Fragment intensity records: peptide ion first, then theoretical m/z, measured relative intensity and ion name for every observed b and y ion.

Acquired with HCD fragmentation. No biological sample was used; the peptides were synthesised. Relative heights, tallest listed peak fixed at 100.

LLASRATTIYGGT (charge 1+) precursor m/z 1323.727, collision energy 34
* 227.175 (43) (b2)
* 298.213 (27) (b3)
* 385.245 (8) (b4)
* 397.172 (14) (y4)
* 541.346 (100) (b5)
* 612.383 (23) (b6)
* 713.430 (21) (b7)
* 814.478 (18) (b8)
* 927.562 (23) (b9)
* 1026.521 (18) (y10)
* 1090.625 (18) (b10)
* 1097.559 (17) (y11)
* 1147.647 (16) (b11)
* 1204.668 (52) (b12)

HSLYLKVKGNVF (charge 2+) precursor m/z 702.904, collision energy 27
* 166.086 (9) (y1)
* 225.098 (36) (b2)
* 501.246 (14) (b4)
* 564.314 (12) (y5)
* 570.830 (8) (b10++)
* 620.364 (100) (b11++)
* 634.374 (22) (y11++)
* 904.561 (12) (y8)
* 1067.625 (19) (y9)
* 1180.709 (13) (y10)

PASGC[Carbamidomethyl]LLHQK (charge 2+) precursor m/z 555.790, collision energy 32
* 147.113 (11) (y1)
* 169.097 (55) (b2)
* 256.129 (14) (b3)
* 275.171 (13) (y2)
* 313.151 (4) (b4)
* 399.718 (1) (y6++)
* 412.230 (34) (y3)
* 418.708 (5) (b8++)
* 428.229 (4) (y7++)
* 471.745 (19) (y8++)
* 473.181 (4) (b5)
* 482.737 (11) (b9++)
* 507.263 (15) (y9++)
* 525.314 (14) (y4)
* 586.265 (7) (b6)
* 638.398 (9) (y5)
* 699.349 (11) (b7)
* 798.429 (7) (y6)
* 836.408 (16) (b8)
* 855.451 (21) (y7)
* 942.483 (100) (y8)
* 964.467 (6) (b9)
* 1013.520 (59) (y9)

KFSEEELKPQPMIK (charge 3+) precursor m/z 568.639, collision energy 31
* 147.113 (46) (y1)
* 260.197 (17) (y2)
* 276.171 (8) (b2)
* 357.204 (29) (y6++)
* 363.203 (2) (b3)
* 391.237 (2) (y3)
* 421.252 (9) (y7++)
* 477.794 (8) (y8++)
* 488.290 (52) (y4)
* 492.245 (4) (b4)
* 496.258 (2) (b8++)
* 542.315 (4) (y9++)
* 544.785 (2) (b9++)
* 606.836 (11) (y10++)
* 608.814 (16) (b10++)
* 616.349 (4) (y5)
* 621.288 (7) (b5)
* 657.340 (2) (b11++)
* 671.358 (6) (y11++)
* 713.401 (100) (y6)
* 714.874 (54) (y12++)
* 722.861 (13) (b12++)
* 750.330 (18) (b6)
* 779.403 (12) (b13++)
* 788.408 (69) (y13++)
* 841.496 (14) (y7)
* 863.415 (32) (b7)
* 954.581 (6) (y8)
* 991.509 (9) (b8)
* 1083.623 (2) (y9)